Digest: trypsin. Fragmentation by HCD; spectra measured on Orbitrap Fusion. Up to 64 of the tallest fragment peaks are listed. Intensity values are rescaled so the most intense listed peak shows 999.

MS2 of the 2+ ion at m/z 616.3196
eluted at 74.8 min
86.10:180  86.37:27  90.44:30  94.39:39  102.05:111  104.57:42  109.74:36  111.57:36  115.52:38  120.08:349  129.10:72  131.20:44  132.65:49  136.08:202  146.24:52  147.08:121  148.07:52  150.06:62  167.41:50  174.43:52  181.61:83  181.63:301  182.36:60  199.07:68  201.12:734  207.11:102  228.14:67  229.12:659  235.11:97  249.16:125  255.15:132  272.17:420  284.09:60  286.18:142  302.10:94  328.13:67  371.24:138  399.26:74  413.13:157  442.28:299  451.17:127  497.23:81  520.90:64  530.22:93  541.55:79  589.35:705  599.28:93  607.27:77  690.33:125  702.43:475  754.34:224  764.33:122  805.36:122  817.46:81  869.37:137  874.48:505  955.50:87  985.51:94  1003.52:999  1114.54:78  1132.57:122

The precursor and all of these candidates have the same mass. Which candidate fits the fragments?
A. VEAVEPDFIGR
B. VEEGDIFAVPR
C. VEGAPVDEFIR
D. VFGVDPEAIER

VEEGDIFAVPR, candidate B.

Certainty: 0.99
Peak labels: {"imm. L/I": 86.10, "imm. E": 102.05, "imm. F": 120.08, "a2": 201.12, "b2": 229.12, "y2-NH3": 255.15, "y2": 272.17, "int. EGD-H2O": 284.09, "int. EGD": 302.10, "y3": 371.24, "y4": 442.28, "y5": 589.35, "y6": 702.43, "y7": 817.46, "y8": 874.48, "y9-H2O": 985.51, "y9": 1003.52, "y10-H2O": 1114.54, "y10": 1132.57}